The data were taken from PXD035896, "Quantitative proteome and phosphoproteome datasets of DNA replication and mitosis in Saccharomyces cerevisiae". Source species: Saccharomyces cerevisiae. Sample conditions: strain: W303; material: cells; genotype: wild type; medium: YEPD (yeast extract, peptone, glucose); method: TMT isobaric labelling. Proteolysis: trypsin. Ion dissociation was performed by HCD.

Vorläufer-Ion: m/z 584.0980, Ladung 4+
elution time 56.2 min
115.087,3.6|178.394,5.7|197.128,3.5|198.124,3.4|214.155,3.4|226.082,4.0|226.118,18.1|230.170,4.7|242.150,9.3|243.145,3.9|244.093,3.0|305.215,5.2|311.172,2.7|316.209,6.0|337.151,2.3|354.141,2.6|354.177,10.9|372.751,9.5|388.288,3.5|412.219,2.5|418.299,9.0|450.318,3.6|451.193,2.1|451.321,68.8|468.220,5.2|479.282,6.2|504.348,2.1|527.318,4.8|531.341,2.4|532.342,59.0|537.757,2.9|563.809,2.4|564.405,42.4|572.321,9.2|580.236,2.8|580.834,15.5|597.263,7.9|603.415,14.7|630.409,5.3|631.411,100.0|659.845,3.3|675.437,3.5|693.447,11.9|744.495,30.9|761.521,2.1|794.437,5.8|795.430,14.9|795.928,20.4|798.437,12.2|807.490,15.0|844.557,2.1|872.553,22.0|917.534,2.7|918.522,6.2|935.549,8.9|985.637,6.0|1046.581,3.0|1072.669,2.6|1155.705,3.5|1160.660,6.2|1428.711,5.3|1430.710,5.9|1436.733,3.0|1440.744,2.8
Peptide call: (+304.21)-LNVLQLSTPQQNELK(+304.21) (prob. 99%)
Formula: C91[13C]14H179N23[15N]4O31; Matched intensity: 76%; Protein: Uncharacterized protein YMR124W (YMR124W, P39523); Location: 486-500; Species: Saccharomyces cerevisiae; Precursor neutral mass: 2332.363 Da; Residues the ladder does not order: P9-Q10
Peak identities:
  198.124 internal-PQ-CO
  214.155 internal-LQ-CO
  226.082 internal-NE-H2O
  226.118 internal-PQ
  242.150 internal-LQ
  244.093 internal-NE
  305.215 cleaved tag
  354.177 internal-PQQ
  418.299 b1
  451.321 y1
  468.220 internal-PQQN
  504.348 a2
  532.342 b2
  564.405 y2
  572.321 y7-NH3²⁺
  580.834 y7²⁺
  597.263 internal-PQQNE
  603.415 a3
  631.411 b3
  675.437 y3-H2O
  693.447 y3
  744.495 b4
  807.490 y4
  844.557 a5
  872.553 b5
  917.534 y5-H2O
  918.522 y5-NH3
  935.549 y5
  985.637 b6
  1046.581 y6-NH3
  1072.669 b7
  1155.705 b8-H2O
  1160.660 y7